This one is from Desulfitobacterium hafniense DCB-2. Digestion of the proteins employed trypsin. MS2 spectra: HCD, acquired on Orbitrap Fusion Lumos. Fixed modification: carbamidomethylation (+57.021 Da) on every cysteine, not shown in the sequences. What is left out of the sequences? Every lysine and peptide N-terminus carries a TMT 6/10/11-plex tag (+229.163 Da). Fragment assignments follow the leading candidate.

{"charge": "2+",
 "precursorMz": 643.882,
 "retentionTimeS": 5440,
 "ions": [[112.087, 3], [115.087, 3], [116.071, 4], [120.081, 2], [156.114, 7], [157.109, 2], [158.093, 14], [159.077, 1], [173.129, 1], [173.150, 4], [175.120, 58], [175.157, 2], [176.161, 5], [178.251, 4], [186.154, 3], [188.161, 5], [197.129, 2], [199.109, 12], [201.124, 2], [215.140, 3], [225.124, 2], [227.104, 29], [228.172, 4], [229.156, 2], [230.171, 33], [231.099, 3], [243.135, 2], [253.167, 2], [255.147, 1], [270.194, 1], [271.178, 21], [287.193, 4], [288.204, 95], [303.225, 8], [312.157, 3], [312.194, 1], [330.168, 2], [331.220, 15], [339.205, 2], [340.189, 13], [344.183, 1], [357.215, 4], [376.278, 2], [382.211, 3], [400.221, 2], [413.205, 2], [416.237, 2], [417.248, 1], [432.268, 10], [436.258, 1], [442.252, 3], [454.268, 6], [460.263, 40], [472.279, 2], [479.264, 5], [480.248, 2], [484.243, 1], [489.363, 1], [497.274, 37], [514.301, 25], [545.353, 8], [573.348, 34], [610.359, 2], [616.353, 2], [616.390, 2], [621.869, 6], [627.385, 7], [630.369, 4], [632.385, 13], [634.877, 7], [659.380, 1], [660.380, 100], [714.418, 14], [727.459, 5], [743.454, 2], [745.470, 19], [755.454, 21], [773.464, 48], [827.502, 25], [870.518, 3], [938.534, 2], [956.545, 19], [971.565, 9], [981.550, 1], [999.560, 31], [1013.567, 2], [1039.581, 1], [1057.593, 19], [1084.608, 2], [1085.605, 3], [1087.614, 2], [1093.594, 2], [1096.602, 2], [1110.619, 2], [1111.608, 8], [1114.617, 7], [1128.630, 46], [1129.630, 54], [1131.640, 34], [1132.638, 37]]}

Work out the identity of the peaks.
y1 +R at 175.12, y2 +L at 288.20, y3 +E at 417.25, y4 +P at 514.30, y5 +I at 627.39, y6 +S at 714.42, y7 +L at 827.50, y8 +E at 956.55, b1 +T at 331.22, b2 +E at 460.26, b3 +L at 573.35, b4 +S at 660.38, b5 +I at 773.46, b6 +P at 870.52, b7 +E at 999.56, y1-H2O at 157.11, y1-NH3 at 158.09, y2-H2O at 270.19, y2-NH3 at 271.18, y3-NH3 at 400.22, y4-NH3 at 497.27, y5-NH3 at 610.36, y8-H2O at 938.53, b2-H2O at 442.25, b5-H2O at 755.45, b7-H2O at 981.55, a1 at 303.23, a2 at 432.27, a3 at 545.35, a4 at 632.39, a5 at 745.47, a7 at 971.57, precursor-H2O++ at 634.88, internal LS-CO at 173.13, internal PE-CO at 199.11, internal LS at 201.12, internal EL-CO at 215.14, internal EL-H2O at 225.12, internal PE at 227.10, internal EL at 243.14, internal ELS-H2O at 312.16, internal ELS at 330.17, internal IPE at 340.19, Imm-R-NH3 at 112.09, intact tag at 230.17

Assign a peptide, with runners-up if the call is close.
TELSIPELR (0.99)

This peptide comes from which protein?
Fatty acid biosynthesis transcriptional regulator (Dhaf_3822, B8FRS8), residues 44 to 52.

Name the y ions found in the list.
y1, y2, y3, y4, y5, y6, y7 and y8.